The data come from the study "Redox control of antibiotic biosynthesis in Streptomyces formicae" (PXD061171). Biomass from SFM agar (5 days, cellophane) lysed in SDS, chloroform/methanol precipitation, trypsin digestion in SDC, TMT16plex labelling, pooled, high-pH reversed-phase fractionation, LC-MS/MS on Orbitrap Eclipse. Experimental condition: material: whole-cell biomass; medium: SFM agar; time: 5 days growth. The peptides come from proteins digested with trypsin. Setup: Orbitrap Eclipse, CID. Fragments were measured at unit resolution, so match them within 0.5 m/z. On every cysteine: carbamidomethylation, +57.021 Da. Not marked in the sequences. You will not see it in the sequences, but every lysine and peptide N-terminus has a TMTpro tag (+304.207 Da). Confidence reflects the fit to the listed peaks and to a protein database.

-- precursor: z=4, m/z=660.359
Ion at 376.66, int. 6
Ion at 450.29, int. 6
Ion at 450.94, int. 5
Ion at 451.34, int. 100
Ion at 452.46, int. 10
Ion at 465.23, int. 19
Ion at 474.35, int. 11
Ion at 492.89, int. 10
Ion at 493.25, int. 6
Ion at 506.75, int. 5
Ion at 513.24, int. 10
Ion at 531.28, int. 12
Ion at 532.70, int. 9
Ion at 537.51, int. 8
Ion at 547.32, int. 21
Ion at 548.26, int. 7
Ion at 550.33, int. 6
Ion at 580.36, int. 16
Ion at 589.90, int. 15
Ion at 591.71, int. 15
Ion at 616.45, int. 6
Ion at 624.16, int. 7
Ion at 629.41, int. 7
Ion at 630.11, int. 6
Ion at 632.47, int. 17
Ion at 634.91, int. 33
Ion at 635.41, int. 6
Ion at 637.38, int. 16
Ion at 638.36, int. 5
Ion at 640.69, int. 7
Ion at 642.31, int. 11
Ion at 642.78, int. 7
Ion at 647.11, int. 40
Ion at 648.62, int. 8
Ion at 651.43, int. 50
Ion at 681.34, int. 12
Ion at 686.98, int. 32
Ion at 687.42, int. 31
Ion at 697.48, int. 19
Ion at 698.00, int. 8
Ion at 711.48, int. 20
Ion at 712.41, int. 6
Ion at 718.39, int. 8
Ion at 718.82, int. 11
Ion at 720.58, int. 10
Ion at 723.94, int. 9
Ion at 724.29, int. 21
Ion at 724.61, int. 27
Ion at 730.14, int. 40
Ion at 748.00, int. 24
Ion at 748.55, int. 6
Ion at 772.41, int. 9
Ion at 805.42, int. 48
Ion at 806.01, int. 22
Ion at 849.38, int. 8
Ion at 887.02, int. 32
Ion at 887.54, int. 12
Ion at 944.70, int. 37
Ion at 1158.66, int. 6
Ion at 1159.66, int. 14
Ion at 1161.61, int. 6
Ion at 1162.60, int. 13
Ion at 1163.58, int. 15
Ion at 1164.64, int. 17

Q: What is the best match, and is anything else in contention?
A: KVEVNNTTDYDNGEK
Assignment confidence: very strong, 99%

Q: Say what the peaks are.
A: 451.34 [y1], 580.36 [y2], 637.38 [y3], 589.90 [b5²⁺], 647.11 [b6²⁺], 697.48 [b7²⁺], 748.00 [b8²⁺], 805.42 [b9²⁺], 887.02 [b10²⁺], 944.70 [b11²⁺], 849.38 [y5-NH3], 452.46 [y1 13C], 638.36 [y3 13C]